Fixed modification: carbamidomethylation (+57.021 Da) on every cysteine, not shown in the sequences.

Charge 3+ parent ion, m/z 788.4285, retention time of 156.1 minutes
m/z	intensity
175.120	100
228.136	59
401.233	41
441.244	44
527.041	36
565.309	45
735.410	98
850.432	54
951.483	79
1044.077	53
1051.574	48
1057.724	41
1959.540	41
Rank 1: QAQLINISGLFQVTDGIYQVR (0.90)
Modifications: none | Molecular formula: C106H171N29O32 | Calculated mass: 2362.2645 Da | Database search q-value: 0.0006 | Neutral mass: 2362.264 Da
Peak labels: 175.120 [y1], 228.136 [int IN], 441.244 [b4], 565.309 [y4], 735.410 [y6], 850.432 [y7], 951.483 [y8]

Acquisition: The sample was prepared from Cupriavidus metallidurans CH34. Digestion enzyme: trypsin. These are HCD spectra acquired on Orbitrap Exploris 480.